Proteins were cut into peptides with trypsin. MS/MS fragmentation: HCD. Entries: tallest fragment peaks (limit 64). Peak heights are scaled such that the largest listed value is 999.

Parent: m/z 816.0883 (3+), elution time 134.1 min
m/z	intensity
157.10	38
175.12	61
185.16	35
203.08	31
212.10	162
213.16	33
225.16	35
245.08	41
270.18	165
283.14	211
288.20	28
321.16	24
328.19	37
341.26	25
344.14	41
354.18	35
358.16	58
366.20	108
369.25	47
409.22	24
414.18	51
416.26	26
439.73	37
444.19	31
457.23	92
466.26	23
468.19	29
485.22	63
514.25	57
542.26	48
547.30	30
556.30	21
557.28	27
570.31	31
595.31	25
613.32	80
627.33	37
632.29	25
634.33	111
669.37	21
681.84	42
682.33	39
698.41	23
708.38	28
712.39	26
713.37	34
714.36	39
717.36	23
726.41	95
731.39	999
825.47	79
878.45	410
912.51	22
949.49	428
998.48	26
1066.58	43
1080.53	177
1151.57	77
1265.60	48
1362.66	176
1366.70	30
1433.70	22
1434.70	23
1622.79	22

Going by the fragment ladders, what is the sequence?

The precursor's neutral mass is 2445.243 Da, given m/z 816.0883 and charge 3+.

The y series goes from the C-terminus, and its starting value is water plus a proton (19.018):
y1 175.12: +156.10 = R
y2 288.20: +113.08 = L/I
y3 416.26: +128.06 = Q
y4 547.30: +131.04 = M
y5 634.33: +87.03 = S
y6 731.39: +97.06 = P
y7 878.45: +147.06 = F
y8 949.49: +71.04 = A
y9 1080.53: +131.04 = M
y10 1151.57: +71.04 = A
y11 1265.60: +114.03 = N
y12 1362.66: +97.06 = P
y13 1433.70: +71.04 = A
Interval from the last y ion to the full peptide (MH+): 1012.55 = an unresolved gap

The b-ion series, read from the N-terminus, with a start of 1.007 (one proton):
b? 157.10: +156.09 = a gap consistent with R, or G + V
b? 270.18: +113.08 = L/I
b? 369.25: +99.07 = V
b? 613.32: +244.07 = a gap consistent with D + E, or M(+15.99) + P
b? 726.41: +113.09 = L/I
b? 825.47: +99.06 = V
b? 912.51: +87.04 = S

The complement of y 1433.70 lies 101.05 from b 912.51: T

These steps get as far as [156.09]LV[244.07]LVSTAPNAMAFPSMQLR, leaving the gaps open. I and L are not distinguished.

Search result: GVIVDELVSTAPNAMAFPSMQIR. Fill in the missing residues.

- GV: calculated 156.090, observed 156.09
- DE: calculated 244.070, observed 244.07
Its calculated mass is 2445.240 Da, and the precursor gives 2445.243.

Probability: 0.99
Explained peaks: 175.12 y1 | 288.20 y2 | 416.26 y3 | 547.30 y4 | 634.33 y5 | 731.39 y6 | 366.20 y6²⁺ | 878.45 y7 | 439.73 y7²⁺ | 949.49 y8 | 1080.53 y9 | 1151.57 y10 | 1265.60 y11 | 1362.66 y12 | 681.84 y12²⁺ | 1433.70 y13 | 717.36 y13²⁺ | 157.10 b2 | 270.18 b3 | 369.25 b4 | 613.32 b6 | 726.41 b7 | 825.47 b8 | 912.51 b9 | 713.37 y6-H2O | 714.36 y6-NH3 | 466.26 b5-H2O | 595.31 b6-H2O | 1066.58 b11-H2O | 341.26 a4 | 185.16 internal VI-CO | 203.08 internal AM | 212.10 internal PN | 213.16 internal VI | 245.08 internal DE | 283.14 internal APN | 328.19 internal IVD | 344.14 internal VDE | 354.18 internal APNA | 358.16 internal DEL | 414.18 internal PNAM | 444.19 internal PSMQ | 457.23 internal IVDE | 485.22 internal PNAMA | 632.29 internal PNAMAF | 1434.70 y13 13C